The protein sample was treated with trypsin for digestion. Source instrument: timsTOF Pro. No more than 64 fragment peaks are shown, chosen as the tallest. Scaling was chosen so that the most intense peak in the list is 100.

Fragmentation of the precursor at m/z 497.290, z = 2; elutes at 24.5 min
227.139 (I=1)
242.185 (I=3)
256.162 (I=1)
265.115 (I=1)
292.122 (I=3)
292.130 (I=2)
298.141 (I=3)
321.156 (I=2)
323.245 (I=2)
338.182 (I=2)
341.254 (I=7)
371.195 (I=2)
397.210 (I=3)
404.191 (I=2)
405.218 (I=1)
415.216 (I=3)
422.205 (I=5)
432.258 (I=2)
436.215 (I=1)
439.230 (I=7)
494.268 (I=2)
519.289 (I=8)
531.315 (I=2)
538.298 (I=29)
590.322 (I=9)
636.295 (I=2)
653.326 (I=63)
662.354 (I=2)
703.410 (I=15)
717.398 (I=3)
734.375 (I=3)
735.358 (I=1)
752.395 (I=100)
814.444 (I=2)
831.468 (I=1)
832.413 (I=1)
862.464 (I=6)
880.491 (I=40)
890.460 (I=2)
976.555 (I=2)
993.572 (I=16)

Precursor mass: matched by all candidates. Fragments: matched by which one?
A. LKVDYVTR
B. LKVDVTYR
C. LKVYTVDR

Select B (LKVDVTYR).

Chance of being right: 99%
Peak identities: 242.185 is b2, 321.156 is y2-NH3, 323.245 is b3-H2O, 338.182 is y2, 341.254 is b3, 415.216 is int VDVT, 422.205 is y3-NH3, 439.230 is y3, 538.298 is y4, 636.295 is y5-NH3, 653.326 is y5, 752.395 is y6, 880.491 is y7, 993.572 is parent